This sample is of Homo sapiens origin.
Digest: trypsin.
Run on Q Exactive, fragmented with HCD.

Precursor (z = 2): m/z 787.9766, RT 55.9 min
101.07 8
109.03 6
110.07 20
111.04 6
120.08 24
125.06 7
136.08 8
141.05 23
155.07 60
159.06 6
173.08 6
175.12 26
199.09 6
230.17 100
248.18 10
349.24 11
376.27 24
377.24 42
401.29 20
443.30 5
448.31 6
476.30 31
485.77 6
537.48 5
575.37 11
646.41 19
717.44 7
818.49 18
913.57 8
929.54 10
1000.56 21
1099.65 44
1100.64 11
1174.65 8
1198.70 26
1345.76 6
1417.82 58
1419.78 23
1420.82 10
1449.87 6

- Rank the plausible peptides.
  1. [+229.1629]-FVVAATLQDIIR (confident)

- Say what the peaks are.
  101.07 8 imm Q
109.03 6 ?
110.07 20 ?
111.04 6 ?
120.08 24 imm F
125.06 7 ?
136.08 8 ?
141.05 23 ?
155.07 60 ?
159.06 6 ?
173.08 6 ?
175.12 26 y1
199.09 6 ?
230.17 100 tag ion
248.18 10 ?
349.24 11 a1
376.27 24 ?
377.24 42 b1
401.29 20 y3
443.30 5 ?
448.31 6 a2
476.30 31 b2
485.77 6 ?
537.48 5 ?
575.37 11 b3
646.41 19 b4
717.44 7 b5
818.49 18 b6
913.57 8 b7-H2O
929.54 10 y8
1000.56 21 y9
1099.65 44 y10
1100.64 11 ?
1174.65 8 b9
1198.70 26 y11
1345.76 6 ?
1417.82 58 ?
1419.78 23 ?
1420.82 10 ?
1449.87 6 ?

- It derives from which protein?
  Glycogen phosphorylase, brain form (PYGB, P11216), residues 299 to 310; the same sequence is also encoded elsewhere (other genes: 3).

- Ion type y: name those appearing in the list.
  y1, y3, y8, y9, y10 and y11.